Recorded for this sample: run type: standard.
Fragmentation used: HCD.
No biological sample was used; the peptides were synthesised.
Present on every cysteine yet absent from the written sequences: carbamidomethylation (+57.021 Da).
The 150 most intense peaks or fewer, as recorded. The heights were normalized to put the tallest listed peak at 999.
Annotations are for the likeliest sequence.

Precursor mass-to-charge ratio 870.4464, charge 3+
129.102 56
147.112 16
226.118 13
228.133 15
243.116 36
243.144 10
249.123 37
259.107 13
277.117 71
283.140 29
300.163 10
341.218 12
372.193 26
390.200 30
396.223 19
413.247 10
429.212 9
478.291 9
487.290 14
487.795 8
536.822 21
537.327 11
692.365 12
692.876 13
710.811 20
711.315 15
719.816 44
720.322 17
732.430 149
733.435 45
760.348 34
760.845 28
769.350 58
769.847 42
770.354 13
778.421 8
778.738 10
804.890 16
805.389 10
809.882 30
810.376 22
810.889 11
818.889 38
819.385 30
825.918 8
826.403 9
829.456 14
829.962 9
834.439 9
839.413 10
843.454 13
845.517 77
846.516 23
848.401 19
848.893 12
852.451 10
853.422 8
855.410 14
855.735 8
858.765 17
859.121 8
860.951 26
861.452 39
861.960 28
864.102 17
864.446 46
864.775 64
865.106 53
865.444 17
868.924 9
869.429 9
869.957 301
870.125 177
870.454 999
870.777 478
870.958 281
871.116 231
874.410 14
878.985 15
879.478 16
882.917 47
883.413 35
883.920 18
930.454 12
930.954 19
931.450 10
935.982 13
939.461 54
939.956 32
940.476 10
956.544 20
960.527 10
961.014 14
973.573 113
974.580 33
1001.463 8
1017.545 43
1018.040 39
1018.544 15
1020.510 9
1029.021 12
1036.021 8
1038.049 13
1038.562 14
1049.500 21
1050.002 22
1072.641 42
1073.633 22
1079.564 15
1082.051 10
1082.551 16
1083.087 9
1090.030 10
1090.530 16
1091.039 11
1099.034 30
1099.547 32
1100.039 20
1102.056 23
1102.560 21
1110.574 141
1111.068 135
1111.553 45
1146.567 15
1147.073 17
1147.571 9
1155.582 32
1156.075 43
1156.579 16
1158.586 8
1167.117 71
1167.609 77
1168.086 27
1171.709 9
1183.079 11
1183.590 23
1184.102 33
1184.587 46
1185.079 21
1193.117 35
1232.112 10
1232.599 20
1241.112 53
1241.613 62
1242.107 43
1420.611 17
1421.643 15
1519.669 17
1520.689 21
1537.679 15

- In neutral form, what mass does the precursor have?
  2608.317 Da. Working: subtract the proton mass 1.00728 from the m/z, then multiply by 3.

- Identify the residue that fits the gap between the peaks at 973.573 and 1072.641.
  Here the gap is 99.068, a match for valine (V) with its residue mass of 99.068.

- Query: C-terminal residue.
  Lysine, written K.

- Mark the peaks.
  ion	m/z
y1-H2O	129.102
y1	147.112
int VQ	228.133
a2	249.123
b2-H2O	259.107
b2	277.117
int VQL	341.218
b3-H2O	372.193
b3	390.200
b4-H2O	429.212
y8-H2O++	478.291
y8++	487.290
y8++ iso1	487.795
y9++	536.822
y9++ iso1	537.327
b12-H2O++	710.811
b12-H2O++ iso1	711.315
b12++	719.816
b12++ iso1	720.322
y6	732.430
y6 iso1	733.435
b13-H2O++	760.348
b13-H2O++ iso1	760.845
b13++	769.350
b13++ iso1	769.847
b13++ iso2	770.354
b14-H2O++	809.882
b14++	818.889
b14++ iso1	819.385
y14++	829.456
y14++ iso1	829.962
y7	845.517
y7 iso1	846.516
parent-H2O+++	864.446
parent-H2O+++ iso1	864.775
parent-H2O+++ iso2	865.106
parent-H2O+++ iso3	865.444
parent+++	870.454
b15-NH3++	874.410
y15++	878.985
y15++ iso1	879.478
b15++	882.917
b15++ iso1	883.413
b15++ iso2	883.920
b16-H2O++	930.454
b16-NH3++	930.954
b16-NH3++ iso1	931.450
b16++	939.461
b16++ iso1	939.956
y8-NH3	956.544
y16++	960.527
y8	973.573
y8 iso1	974.580
y17++	1017.545
y17++ iso1	1018.040
y17++ iso2	1018.544
b18-NH3++	1036.021
y9	1072.641
y18++	1082.051
y18++ iso1	1082.551
y19-NH3++	1102.056
y19-NH3++ iso1	1102.560
y19++	1110.574
y19++ iso1	1111.068
y20-NH3++	1158.586
y20++	1167.117
y20++ iso1	1167.609
y10	1171.709
b21++	1232.112
b12-H2O	1420.611
b13-H2O	1519.669
b13-NH3	1520.689
b13	1537.679

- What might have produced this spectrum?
  1. EFLGENYVHYGEVVQLPLEFVK: confident

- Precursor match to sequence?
  theoretical_mz=870.4477; error=-1.5 ppm.

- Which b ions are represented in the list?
  b2, b3, b12, b13, b14, b15, b16 and b21.

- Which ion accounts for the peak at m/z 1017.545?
  m/z 1017.545 is identified as y17++, representing the last 17 residues (NYVHYGEVVQLPLEFVK), charge 2+.

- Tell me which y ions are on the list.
  y1, y6, y7, y8, y9, y10, y14, y15, y16, y17, y18, y19 and y20.